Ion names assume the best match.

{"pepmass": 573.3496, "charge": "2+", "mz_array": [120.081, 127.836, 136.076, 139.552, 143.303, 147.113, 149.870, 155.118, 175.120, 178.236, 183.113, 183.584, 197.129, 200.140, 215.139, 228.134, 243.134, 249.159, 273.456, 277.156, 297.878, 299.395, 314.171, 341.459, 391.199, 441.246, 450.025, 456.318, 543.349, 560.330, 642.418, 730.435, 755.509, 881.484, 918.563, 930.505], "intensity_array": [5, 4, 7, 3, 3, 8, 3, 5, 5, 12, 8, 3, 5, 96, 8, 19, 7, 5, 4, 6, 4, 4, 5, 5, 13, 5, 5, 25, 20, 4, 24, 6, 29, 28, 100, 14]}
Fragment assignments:
m/z 147.113: y1
m/z 456.318: y4
m/z 543.349: y5
m/z 642.418: y6
m/z 755.509: y7
m/z 918.563: y8
m/z 228.134: b2
m/z 391.199: b3
m/z 200.140: a2
m/z 249.159: internal IY-CO
m/z 277.156: internal IY
m/z 136.076: imm(Y)
Sequence: NIYLVSPIVK (99%)
Mods: none; Elemental formula: C55H92N12O14; Calculated monoisotopic mass: 1144.6856 Da; Error: -0.8 ppm; Explained intensity: 69%; Cleavages seen: 6 of 9; Order taken from the database: N1-I2, P7-V9

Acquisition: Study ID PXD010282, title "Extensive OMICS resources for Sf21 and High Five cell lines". Species listed for the study: Spodoptera frugiperda and Trichoplusia ni. Conditions of this sample: strain: High Five; material: cells; extract: tryptic peptides, high pH reversed-phase prefractionated; method: MaxQuant Andromeda peak list, HCD FTMS. The sample was digested using trypsin. The software merged each recognised isotope cluster into one peak at charge 1.